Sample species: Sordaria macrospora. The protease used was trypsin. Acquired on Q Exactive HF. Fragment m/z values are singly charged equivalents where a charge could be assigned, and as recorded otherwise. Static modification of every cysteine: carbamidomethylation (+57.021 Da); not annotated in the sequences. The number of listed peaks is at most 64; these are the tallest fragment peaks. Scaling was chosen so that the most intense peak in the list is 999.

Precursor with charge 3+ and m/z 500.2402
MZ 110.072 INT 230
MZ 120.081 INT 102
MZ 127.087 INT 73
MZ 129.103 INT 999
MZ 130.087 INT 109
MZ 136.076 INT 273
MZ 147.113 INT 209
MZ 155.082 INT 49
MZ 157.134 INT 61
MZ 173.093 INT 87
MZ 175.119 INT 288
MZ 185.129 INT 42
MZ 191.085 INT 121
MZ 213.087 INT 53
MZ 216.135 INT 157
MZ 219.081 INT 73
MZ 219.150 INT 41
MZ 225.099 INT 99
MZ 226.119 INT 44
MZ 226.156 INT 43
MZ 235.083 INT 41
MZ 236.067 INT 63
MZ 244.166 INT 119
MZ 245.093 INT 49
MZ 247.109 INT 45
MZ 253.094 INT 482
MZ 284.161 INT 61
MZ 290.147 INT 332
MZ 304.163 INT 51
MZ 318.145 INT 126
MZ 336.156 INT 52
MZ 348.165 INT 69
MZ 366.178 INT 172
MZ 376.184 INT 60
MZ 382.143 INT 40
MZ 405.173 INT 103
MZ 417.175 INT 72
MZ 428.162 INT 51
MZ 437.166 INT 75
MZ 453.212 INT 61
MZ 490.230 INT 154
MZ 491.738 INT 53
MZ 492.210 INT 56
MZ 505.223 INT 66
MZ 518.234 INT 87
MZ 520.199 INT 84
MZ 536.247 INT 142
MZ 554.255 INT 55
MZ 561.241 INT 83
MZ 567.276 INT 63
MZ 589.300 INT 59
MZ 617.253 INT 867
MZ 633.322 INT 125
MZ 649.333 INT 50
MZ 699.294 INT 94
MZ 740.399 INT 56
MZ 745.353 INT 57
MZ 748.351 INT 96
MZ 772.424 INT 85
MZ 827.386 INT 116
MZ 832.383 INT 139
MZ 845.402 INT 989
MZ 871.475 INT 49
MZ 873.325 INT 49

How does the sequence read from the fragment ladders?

Since the precursor at m/z 500.2402 has charge 3+, its neutral mass is 1497.699 Da.

y series, read from the C-terminus, starting from water plus a proton (19.018):
y1 175.119: +156.101 = R
y2 290.147: +115.028 = D
y3 405.173: +115.026 = D
y4 520.199: +115.026 = D
y5 617.253: +97.054 = P
y6 745.353: +128.100 = K
y7 832.383: +87.030 = S
The whole peptide (MH+) lies 666.32 above the last y ion, matching a gap, not read here

b ladder as read from the N-terminus, with a proton (1.007) as the base:
b2 253.094: +252.087 = a gap (could be D + H, in either order)
b3 366.178: +113.084 = L/I
b4 453.212: +87.034 = S
b5 554.255: +101.043 = T

Given the precursor mass, the b ion at 554.255 and the y ion at 832.383 break bonds that are 113.08 apart: L/I

That gives (252.087 Da)LSTLSKPDDDR; these steps do not settle the rest. I and L are not distinguished.

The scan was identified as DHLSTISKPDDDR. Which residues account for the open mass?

DH weighs 252.086, for the gap of 252.087.
Calculated mass 1497.706 Da; observed 1497.699 Da.

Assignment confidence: 99%
Ion assignments: 617.253 is y5, 253.094 is b2, 290.147 is y2, 175.119 is y1, 110.072 is imm(H), 366.178 is b3, 536.247 is b5-18, 832.383 is y7, 405.173 is y3, 225.099 is a2, 520.199 is y4, 348.165 is b3-18, 567.276 is y10(2+), 453.212 is b4, 745.353 is y6, 554.255 is b5, 649.333 is b6-18, 235.083 is b2-18